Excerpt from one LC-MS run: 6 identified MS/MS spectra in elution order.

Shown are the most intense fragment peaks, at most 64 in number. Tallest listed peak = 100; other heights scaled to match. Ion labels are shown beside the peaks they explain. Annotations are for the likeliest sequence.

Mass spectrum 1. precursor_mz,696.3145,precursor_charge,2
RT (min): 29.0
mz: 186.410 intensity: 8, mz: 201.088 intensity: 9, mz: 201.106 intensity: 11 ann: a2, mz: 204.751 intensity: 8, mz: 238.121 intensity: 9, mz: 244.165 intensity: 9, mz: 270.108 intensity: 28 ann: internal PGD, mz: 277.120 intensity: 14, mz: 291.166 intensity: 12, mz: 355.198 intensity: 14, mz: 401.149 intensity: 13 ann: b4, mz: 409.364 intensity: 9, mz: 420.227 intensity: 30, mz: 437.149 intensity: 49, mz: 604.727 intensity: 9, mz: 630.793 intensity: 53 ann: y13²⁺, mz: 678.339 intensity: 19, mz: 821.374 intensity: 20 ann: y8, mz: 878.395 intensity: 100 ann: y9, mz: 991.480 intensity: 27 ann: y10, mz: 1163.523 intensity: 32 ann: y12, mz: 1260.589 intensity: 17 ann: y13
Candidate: MPGDIGSSVNGSDR
Conf.: 0.90

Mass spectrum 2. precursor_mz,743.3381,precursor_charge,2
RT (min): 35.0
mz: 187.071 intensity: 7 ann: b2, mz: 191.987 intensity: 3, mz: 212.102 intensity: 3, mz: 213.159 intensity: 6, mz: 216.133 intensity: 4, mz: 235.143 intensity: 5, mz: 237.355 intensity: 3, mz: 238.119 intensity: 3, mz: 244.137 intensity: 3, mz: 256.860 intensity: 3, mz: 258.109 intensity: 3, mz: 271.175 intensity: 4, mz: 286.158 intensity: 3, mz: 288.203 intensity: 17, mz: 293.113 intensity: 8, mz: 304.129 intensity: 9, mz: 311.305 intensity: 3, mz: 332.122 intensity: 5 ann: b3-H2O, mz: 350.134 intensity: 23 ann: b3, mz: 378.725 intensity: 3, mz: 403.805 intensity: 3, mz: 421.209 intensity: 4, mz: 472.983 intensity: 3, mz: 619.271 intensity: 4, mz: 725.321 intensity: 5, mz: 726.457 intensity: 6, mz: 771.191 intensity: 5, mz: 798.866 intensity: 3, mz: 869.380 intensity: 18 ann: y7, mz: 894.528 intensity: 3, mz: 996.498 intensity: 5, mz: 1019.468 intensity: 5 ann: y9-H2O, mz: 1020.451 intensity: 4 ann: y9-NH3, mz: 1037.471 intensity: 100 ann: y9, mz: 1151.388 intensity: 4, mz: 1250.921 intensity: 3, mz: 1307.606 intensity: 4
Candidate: EGYVPAPTSMYDR
Conf.: 0.90

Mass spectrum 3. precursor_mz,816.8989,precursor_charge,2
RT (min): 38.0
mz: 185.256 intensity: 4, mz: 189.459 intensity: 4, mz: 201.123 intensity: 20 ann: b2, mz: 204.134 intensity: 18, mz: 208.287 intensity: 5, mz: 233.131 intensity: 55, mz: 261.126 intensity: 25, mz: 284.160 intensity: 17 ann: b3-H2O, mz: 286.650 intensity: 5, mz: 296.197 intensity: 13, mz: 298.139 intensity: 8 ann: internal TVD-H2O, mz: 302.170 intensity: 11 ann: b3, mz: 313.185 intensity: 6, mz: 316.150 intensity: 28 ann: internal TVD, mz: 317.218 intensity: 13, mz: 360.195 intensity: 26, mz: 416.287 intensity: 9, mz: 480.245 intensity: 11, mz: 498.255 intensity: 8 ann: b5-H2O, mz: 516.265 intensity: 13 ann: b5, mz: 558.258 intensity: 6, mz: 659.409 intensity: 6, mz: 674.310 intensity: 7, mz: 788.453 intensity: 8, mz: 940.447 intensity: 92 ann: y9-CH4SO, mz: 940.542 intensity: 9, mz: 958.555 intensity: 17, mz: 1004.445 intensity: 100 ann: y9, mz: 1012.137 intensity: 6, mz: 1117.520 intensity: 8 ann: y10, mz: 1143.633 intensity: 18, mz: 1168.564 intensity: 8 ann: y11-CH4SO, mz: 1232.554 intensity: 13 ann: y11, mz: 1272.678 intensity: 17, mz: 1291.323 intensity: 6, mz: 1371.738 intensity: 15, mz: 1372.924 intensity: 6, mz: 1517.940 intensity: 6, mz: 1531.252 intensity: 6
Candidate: SITVDIPAGVEDNM[Oxidation]R
Conf.: 0.90
Probably co-isolated: M[Oxidation]IVENAGLEGSVVIGK (2+, m/z 816.44): y2 = 204.13; b2 = 261.13; y3 = 317.22; b3 = 360.20; y4 = 416.29; y7 = 659.41; y8 = 788.45; y10 = 958.56; y12 = 1143.63; y13 = 1272.68; y14 = 1371.74

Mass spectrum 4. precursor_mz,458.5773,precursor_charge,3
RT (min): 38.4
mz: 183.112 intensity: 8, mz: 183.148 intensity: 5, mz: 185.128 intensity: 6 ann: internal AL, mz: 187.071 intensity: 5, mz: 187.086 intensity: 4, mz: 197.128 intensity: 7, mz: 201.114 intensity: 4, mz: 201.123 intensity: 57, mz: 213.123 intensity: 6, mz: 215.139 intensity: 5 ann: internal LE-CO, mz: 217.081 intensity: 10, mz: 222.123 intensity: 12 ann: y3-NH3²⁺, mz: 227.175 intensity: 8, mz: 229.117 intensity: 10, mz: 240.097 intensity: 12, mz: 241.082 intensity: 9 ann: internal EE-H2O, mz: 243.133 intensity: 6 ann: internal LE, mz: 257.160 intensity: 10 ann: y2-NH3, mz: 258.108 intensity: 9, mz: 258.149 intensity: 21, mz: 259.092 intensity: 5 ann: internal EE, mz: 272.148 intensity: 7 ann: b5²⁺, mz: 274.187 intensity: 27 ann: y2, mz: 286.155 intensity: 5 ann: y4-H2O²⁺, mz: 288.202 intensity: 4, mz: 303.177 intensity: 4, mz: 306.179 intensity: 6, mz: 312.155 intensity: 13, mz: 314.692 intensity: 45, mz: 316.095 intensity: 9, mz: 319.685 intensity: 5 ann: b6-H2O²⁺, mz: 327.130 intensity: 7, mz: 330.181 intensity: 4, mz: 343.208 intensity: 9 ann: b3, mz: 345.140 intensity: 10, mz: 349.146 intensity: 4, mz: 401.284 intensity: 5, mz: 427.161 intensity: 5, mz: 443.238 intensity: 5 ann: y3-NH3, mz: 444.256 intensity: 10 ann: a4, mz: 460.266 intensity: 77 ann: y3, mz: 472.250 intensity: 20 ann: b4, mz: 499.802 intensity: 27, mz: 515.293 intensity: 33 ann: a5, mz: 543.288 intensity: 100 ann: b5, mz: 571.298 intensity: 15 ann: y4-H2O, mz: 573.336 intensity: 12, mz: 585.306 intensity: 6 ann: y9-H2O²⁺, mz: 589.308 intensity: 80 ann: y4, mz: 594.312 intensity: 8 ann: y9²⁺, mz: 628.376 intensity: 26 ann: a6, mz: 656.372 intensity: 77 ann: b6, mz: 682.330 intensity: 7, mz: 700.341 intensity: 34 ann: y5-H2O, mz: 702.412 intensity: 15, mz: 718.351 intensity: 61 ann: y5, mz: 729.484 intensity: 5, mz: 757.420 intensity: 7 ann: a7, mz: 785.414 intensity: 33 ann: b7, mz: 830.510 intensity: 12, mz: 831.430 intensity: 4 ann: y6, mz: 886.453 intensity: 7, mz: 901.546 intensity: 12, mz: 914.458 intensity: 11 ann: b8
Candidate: SVREALEEWVR
Conf.: 0.99

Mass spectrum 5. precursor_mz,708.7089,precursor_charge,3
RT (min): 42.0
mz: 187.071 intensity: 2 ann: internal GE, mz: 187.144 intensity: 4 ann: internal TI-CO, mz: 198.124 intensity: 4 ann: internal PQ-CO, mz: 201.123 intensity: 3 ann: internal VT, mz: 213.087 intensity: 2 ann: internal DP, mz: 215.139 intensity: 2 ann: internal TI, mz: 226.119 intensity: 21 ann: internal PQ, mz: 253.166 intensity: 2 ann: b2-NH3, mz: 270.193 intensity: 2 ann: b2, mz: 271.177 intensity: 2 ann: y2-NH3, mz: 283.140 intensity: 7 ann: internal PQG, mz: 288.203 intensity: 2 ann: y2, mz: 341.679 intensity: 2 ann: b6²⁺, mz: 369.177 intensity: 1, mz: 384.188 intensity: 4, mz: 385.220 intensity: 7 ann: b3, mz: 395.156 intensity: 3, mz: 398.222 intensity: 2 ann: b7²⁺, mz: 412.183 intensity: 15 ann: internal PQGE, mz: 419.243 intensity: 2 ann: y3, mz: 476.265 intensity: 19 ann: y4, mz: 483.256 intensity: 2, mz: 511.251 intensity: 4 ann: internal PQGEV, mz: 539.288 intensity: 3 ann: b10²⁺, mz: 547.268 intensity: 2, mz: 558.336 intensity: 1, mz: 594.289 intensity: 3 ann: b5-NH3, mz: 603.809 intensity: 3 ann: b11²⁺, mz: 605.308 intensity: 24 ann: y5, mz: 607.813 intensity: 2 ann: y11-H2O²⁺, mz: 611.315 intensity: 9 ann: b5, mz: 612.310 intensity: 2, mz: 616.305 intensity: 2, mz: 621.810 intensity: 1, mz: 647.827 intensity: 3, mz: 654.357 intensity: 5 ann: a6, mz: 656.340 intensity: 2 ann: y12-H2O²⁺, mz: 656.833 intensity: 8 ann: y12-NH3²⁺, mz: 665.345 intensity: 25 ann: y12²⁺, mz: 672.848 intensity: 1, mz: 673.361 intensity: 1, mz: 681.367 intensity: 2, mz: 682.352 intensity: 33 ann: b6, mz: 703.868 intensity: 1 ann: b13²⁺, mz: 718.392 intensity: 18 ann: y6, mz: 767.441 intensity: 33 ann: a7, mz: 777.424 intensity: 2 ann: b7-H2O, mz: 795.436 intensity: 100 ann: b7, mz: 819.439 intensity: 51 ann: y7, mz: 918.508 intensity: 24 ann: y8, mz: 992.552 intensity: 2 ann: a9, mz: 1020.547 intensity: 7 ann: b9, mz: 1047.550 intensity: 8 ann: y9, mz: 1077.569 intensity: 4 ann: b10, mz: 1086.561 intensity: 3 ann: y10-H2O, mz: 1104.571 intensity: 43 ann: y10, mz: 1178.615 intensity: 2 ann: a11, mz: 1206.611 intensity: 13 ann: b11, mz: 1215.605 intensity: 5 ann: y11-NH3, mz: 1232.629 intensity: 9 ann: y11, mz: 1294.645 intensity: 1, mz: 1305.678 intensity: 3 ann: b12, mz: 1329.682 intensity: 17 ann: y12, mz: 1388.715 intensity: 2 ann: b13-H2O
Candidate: LRDPEALPQGEVTIEGMLR
Conf.: 0.99

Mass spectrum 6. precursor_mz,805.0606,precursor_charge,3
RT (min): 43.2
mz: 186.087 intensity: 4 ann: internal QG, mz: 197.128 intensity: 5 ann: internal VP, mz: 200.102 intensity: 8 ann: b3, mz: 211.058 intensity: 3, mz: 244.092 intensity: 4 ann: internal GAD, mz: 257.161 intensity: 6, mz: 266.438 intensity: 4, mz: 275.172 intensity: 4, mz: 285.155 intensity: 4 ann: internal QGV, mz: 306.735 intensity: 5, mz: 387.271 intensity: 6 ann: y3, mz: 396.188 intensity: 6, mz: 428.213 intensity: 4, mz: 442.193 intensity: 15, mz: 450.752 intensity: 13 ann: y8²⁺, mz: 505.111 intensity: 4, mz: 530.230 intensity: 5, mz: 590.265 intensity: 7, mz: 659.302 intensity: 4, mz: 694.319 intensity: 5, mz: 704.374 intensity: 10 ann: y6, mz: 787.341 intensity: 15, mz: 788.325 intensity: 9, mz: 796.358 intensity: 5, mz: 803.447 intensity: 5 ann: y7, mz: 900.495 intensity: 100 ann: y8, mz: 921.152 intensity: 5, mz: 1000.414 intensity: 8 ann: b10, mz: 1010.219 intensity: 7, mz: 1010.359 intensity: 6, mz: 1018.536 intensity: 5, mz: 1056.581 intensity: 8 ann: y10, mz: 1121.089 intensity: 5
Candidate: AAGADIEDEQTQQGVPVAMDVLR
Conf.: 0.90

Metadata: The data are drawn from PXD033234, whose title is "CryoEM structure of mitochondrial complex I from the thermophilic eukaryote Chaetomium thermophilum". The sample derives from Thermochaetoides thermophila. Purified complex I reduced with TCEP, alkylated with IAA, digested on S-Trap, C18 desalted; nanoLC on 50 cm C18 column, 45 min gradient, Orbitrap Fusion Lumos data-dependent HCD. Conditions of this sample: material: purified mitochondrial complex I. The proteins were cleaved with trypsin. MS/MS on Orbitrap Fusion Lumos, fragmentation by HCD.